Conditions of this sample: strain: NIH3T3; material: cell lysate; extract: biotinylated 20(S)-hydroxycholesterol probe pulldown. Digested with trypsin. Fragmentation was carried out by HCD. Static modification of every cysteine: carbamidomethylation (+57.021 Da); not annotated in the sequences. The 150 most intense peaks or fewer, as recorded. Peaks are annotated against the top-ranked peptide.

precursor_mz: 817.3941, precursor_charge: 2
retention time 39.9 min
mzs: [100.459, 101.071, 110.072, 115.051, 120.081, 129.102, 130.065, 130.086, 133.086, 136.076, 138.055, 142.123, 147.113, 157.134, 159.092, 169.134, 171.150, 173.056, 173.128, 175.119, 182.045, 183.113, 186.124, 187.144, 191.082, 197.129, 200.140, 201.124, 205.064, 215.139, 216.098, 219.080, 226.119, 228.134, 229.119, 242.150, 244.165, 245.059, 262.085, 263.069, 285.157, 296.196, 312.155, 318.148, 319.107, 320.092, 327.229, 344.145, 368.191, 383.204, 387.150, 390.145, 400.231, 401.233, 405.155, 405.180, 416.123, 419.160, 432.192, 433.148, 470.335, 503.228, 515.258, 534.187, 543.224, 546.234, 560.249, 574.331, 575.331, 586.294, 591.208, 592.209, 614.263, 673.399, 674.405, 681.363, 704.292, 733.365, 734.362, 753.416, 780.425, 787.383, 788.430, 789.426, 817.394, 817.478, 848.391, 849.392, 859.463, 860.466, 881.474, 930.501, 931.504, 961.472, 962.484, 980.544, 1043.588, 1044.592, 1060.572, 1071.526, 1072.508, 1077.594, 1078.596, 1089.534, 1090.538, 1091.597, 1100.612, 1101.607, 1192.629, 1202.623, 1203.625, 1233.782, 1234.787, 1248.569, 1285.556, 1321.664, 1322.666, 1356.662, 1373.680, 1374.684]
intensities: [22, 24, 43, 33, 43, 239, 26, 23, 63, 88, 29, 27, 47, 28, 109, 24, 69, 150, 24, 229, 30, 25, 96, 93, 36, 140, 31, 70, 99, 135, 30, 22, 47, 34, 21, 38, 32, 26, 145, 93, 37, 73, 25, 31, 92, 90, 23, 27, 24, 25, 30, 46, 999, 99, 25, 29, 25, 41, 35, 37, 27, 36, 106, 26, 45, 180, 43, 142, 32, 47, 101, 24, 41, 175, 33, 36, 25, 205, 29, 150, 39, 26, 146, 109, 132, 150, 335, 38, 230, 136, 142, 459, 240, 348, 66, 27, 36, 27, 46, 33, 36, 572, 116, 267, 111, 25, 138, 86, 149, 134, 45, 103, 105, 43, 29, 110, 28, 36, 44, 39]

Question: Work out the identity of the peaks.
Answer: 175.119 is y1, 574.331 is y5, 673.399 is y6, 788.430 is y7, 859.463 is y8, 930.501 is y9, 1043.588 is y10, 1100.612 is y11, 173.056 is b1, 387.150 is b3, 534.187 is b4, 591.208 is b5, 704.292 is b6, 817.394 is parent++, 242.150 is internal GLA, 318.148 is internal M(+15.99)GL, 320.092 is internal DM(+15.99)G, 419.160 is internal VDM(+15.99)G, 101.071 is immonium Q, 575.331 is y5 isotope, 592.209 is b5 isotope, 674.405 is y6 isotope, 789.426 is y7 isotope, 860.466 is y8 isotope, 931.504 is y9 isotope, 1044.592 is y10 isotope, 1101.607 is y11 isotope

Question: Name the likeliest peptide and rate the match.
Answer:
1. (+43.01)-EVDM(+15.99)GLAADVGTLQR	0.90

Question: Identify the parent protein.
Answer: Delta(3,5)-Delta(2,4)-dienoyl-CoA isomerase, mitochondrial (Ech1, O35459), residues 196 to 210.

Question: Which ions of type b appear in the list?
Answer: b1, b3, b4, b5 and b6.

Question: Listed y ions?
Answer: y1, y5, y6, y7, y8, y9, y10 and y11.

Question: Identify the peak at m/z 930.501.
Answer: At m/z 930.501 the ion is y9, which denotes the last 9 residues (AADVGTLQR), charge 1+.